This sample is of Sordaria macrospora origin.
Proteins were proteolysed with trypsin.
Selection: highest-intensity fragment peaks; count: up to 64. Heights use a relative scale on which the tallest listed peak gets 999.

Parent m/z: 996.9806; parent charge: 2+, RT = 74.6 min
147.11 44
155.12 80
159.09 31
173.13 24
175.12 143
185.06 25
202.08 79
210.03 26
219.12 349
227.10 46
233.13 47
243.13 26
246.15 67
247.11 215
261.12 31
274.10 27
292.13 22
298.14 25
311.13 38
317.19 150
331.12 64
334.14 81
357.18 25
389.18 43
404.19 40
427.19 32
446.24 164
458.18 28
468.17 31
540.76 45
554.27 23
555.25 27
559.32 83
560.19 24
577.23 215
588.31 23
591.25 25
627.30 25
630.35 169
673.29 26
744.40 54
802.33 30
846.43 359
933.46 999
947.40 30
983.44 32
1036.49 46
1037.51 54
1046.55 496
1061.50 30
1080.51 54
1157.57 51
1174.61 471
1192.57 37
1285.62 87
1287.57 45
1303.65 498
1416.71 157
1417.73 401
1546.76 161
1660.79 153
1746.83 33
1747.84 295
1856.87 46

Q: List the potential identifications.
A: M(+15.99)VSNELEQLSSEALEAAR (confidence 99%)

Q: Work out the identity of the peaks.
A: y1 at 175.12; y2 at 246.15; y3 at 317.19; y4 at 446.24; y5 at 559.32; y6 at 630.35; y8 at 846.43; y9 at 933.46; y10 at 1046.55; y11 at 1174.61; y12 at 1303.65; y13 at 1416.71; y16 at 1746.83; b2 at 247.11; b3 at 334.14; b5 at 577.23; b8 at 947.40; y11-NH3 at 1157.57; y12-H2O at 1285.62; b5-NH3 at 560.19; b6-NH3 at 673.29; b7-NH3 at 802.33; a2 at 219.12; int. SN at 202.08; int. EL at 243.13; int. SNE at 331.12; int. NEL at 357.18

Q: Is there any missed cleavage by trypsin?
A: No.

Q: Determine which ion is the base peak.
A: The peak at m/z 933.46 comes from y9, that is, the last 9 residues (SSEALEAAR), charge 1+.

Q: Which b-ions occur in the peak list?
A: b2, b3, b5 and b8.